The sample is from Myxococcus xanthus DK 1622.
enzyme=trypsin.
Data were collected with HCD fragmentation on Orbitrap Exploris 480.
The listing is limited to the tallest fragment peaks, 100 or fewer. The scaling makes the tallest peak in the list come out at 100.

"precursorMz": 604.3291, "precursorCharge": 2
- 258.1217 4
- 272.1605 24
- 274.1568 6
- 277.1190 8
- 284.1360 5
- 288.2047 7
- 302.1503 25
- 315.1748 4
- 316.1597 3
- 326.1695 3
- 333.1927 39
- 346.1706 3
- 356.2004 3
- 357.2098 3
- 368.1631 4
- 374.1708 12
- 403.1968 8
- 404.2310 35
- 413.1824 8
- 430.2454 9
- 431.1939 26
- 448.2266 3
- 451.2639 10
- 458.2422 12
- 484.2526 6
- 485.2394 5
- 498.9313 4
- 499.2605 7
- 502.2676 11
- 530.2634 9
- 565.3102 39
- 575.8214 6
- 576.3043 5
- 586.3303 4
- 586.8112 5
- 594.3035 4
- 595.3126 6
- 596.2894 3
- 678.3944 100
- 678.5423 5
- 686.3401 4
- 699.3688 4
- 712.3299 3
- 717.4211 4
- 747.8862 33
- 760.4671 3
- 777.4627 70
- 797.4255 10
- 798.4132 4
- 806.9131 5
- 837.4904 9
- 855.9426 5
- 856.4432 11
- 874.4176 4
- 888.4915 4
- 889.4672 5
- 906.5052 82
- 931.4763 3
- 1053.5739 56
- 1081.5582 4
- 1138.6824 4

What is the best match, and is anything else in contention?
GPFEVINYIR
Reliability: confident, 99%

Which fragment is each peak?
- y5, 678.39
- y7, 906.51
- y6, 777.46
- y8, 1053.57
- y4, 565.31
- b4, 431.19
- b3, 302.15
- PFE internal, 374.17
- a5, 502.27
- y3, 451.26
- b5, 530.26
- a4, 403.20
- b4-H2O, 413.18
- FE internal, 277.12
- y2, 288.20
- a3, 274.16
- y9++, 575.82
- b3-H2O, 284.14
- y7-H2O, 888.49

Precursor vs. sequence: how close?
By calculation the m/z is 604.3271, which means an error of +3.3 ppm.